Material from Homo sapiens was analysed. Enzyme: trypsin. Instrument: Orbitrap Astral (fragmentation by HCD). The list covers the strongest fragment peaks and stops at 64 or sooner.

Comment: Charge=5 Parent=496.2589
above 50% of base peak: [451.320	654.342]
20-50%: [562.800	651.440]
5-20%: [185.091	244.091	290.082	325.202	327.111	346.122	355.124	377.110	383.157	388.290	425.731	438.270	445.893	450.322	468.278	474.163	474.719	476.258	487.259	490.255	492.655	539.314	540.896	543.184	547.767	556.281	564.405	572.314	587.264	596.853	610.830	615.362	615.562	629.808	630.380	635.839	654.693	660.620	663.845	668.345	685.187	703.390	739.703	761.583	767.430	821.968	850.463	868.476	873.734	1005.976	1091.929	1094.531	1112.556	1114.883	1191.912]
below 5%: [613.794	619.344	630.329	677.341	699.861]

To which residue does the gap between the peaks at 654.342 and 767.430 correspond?
The gap is 113.088, which matches leucine or isoleucine (L/I), residue mass 113.084.

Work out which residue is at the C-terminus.
Lysine [K].

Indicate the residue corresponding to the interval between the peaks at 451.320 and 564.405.
The distance between the peaks is 113.085, which fits the residue mass of leucine or isoleucine (L/I), 113.084.

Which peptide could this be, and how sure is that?
[TMTpro]-YADLTEDQLPSC[Carbamidomethyl]ESLK[TMTpro], probability 99%

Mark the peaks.
int. PS (185.091); int. C[Carbamidomethyl]E (290.082); y1 (451.320); b1 (468.278); int. PSC[Carbamidomethyl]E (474.163); precursor-18^5+ (492.655); b2 (539.314); y7^2+ (562.800); y2 (564.405); y8-17^2+ (610.830); y8^2+ (619.344); y3 (651.440); b3 (654.342); b4 (767.430); b5-18 (850.463); b5 (868.476); b7-18 (1094.531); b7 (1112.556)

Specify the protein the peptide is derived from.
Phosphoglycerate mutase 1 (PGAM1, P18669), residues 142 to 157.

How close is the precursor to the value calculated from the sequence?
-2.9 ppm, based on a calculated m/z of 496.2603.